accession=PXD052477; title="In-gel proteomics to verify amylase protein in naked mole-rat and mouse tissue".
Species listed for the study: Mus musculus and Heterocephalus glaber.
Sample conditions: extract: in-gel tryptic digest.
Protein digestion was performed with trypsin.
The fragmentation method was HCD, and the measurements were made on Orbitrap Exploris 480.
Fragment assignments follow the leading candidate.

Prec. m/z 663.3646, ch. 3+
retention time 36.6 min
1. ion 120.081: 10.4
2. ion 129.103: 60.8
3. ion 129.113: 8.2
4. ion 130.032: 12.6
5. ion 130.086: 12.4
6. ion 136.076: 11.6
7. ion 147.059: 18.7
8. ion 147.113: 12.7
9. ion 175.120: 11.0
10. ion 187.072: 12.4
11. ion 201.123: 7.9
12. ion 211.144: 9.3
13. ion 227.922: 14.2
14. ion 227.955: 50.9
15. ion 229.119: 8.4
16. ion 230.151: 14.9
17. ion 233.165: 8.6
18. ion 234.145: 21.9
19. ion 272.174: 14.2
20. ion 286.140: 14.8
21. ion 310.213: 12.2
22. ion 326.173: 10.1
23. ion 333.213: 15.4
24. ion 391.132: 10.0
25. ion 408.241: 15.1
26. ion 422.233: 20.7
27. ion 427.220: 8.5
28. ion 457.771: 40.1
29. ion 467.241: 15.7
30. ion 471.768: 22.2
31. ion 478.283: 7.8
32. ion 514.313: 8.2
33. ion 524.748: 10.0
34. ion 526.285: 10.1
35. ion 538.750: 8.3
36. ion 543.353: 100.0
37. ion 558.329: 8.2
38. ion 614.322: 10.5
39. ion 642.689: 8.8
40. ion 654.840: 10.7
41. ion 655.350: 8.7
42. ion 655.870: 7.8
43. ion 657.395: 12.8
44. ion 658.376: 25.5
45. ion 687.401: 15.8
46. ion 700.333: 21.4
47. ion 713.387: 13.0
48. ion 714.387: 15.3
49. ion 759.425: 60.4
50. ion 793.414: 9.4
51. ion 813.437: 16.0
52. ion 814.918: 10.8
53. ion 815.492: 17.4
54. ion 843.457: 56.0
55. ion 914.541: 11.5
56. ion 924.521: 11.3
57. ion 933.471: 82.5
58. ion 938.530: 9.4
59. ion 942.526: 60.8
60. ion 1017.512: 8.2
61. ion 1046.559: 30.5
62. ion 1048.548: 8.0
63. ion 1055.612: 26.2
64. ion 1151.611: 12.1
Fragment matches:
mz,ion
147.113,y1
234.145,y2
333.213,y3
543.353,y5
658.376,y6
759.425,y7
933.471,y8
467.241,y8^2+
1046.559,y9
230.151,b2
558.329,b5
657.395,b6
843.457,b8
422.233,b8^2+
942.526,b9
471.768,b9^2+
1055.612,b10
129.103,y1-H2O
130.086,y1-NH3
924.521,b9-H2O
187.072,GE internal
201.123,EV-CO internal
211.144,PL internal
229.119,EV internal
286.140,EVG internal
310.213,PLV internal
326.173,DPL internal
391.132,C[+71.0371]TD internal
427.220,TDPL internal
Matches:
* TKAKEVGEVLC[+71.0371]TDPLVSK | 90%
Modifications: propionamide on C11; Elemental formula: C86H150N22O29S; Monoisotopic mass: 1987.0660 Da; Precursor mass error: +3.0 ppm; Share of listed intensity explained: 62%; Bond coverage: 12 of 17; Measured neutral mass: 1987.072 Da